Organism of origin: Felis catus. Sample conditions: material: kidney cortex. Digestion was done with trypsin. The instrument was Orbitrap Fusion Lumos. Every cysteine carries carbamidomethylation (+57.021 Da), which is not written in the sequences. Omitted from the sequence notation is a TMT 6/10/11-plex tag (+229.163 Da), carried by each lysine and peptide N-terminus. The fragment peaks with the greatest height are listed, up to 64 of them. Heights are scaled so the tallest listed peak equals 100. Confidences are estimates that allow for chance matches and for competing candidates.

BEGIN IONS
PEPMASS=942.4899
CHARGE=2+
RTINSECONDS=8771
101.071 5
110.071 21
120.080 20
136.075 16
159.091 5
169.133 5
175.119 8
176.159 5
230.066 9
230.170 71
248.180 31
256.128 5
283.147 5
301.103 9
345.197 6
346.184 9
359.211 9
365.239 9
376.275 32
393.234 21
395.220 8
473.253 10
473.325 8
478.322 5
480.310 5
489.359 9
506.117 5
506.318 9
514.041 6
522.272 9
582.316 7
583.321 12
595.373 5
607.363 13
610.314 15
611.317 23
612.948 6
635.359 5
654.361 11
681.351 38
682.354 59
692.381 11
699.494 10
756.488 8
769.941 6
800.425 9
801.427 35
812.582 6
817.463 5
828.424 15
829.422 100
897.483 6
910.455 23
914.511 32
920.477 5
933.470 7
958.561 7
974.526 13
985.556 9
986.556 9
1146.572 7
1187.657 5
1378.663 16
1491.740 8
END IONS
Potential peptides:
1. YLTMGDLTTALEGNR [0.99]
Mods: only the fixed ones | Elemental formula: C78[13C]4H135N20[15N]O27S | Theoretical neutral mass: 1882.9662 Da | Error: -0.5 ppm | Backbone bonds with an ion: 7 of 14 | Protein: Branched-chain-amino-acid aminotransferase (BCAT1, A0ABI7XPE7) | Taxon: Felis catus | Precursor neutral mass: 1882.965 Da | Residues whose order the peaks leave open: G5-D6, L7-E12, G13-N14
Assigned peaks: y1 +R = 175.119, y3 +GN = 346.184, y9 = 974.526, y11 +GD = 1146.572, y13 +TM = 1378.663, y14 +L = 1491.740, b1 +Y = 393.234, b2 +L = 506.318, b3 +T = 607.363, b6 +MGD = 910.455, a1 = 365.239, a2 = 478.322, immonium Y = 136.075, cleaved tag = 230.170